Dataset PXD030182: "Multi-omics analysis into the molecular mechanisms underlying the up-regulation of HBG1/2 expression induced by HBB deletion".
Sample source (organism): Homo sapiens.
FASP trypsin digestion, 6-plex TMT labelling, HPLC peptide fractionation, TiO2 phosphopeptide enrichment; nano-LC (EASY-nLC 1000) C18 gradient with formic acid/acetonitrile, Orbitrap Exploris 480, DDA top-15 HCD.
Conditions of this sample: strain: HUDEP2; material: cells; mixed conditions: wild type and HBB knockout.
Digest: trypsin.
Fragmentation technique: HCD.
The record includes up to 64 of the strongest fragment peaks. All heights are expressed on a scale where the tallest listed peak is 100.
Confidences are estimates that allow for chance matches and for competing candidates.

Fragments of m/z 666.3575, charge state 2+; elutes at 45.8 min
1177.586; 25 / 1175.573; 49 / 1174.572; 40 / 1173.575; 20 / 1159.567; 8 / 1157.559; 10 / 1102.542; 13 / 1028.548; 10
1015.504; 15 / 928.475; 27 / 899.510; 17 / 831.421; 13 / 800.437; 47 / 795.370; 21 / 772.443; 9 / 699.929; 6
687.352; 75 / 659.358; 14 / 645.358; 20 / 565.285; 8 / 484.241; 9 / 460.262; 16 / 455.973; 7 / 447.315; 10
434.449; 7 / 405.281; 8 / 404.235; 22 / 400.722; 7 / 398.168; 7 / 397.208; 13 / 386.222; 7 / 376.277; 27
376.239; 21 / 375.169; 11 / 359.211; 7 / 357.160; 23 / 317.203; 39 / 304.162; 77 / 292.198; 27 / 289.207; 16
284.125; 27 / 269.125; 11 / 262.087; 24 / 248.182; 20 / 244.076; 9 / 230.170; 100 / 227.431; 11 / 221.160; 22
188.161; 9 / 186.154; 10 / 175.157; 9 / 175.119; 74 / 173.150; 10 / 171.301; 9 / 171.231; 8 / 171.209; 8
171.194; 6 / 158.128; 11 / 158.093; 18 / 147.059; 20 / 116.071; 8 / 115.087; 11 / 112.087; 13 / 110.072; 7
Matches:
1) (+229.16)-SSPGEIVEER (confidence 99%)
Mods: a TMT 6/10/11-plex tag on the N-terminus; Molecular formula: C53[13C]4H95N14[15N]O21; Precursor error: +5.5 ppm; Explained intensity: 53%; Organism: Homo sapiens
Fragment ions:
- Imm-R-NH3, 112.087
- y1-NH3, 158.093
- y1, 175.119
- whole tag, 230.170
- int. PGE, 284.125
- a1, 289.207
- y2, 304.162
- b1, 317.203
- a2, 376.239
- b2-H2O, 386.222
- int. PGEI, 397.208
- b2, 404.235
- y5, 645.358
- a5, 659.358
- b5, 687.352
- a6, 772.443
- b6, 800.437
- y7, 831.421
- b7, 899.510
- y8, 928.475
- y9, 1015.504
- b8, 1028.548